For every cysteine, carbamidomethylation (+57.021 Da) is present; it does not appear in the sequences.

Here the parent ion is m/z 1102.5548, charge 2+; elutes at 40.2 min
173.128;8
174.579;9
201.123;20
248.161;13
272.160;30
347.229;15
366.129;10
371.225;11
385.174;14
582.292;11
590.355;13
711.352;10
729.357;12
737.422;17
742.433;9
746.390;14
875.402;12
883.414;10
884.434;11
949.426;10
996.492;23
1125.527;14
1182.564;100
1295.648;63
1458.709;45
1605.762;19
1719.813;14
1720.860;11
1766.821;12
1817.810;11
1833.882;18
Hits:
  SLAVNNFYIGEGSDFSGVVTK, probable
Modifications: none | Elemental formula: C99H150N24O33 | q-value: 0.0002 | Neutral mass: 2203.095 Da
Fragment annotation: 248.161 y2 +TK, 347.229 y3 +V, 590.355 y6 +SGV, 737.422 y7 +F, 996.492 y10 +GSD, 1125.527 y11 +E, 1182.564 y12 +G, 1295.648 y13 +I, 1458.709 y14 +Y, 1605.762 y15 +F, 1719.813 y16 +N, 1833.882 y17 +N, 201.123 b2 +SL, 272.160 b3 +A, 371.225 b4 +V, 746.390 b7 +NNF, 582.292 b6-NH3, 729.357 b7-NH3, 173.128 a2

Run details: The material is from Nicotiana benthamiana. Conditions of this sample: material: leaf; treatment: biotin labelling; extract: streptavidin enrichment of biotinylated proteins. Proteins were cut into peptides with trypsin. Recorded with HCD fragmentation (instrument: Q Exactive).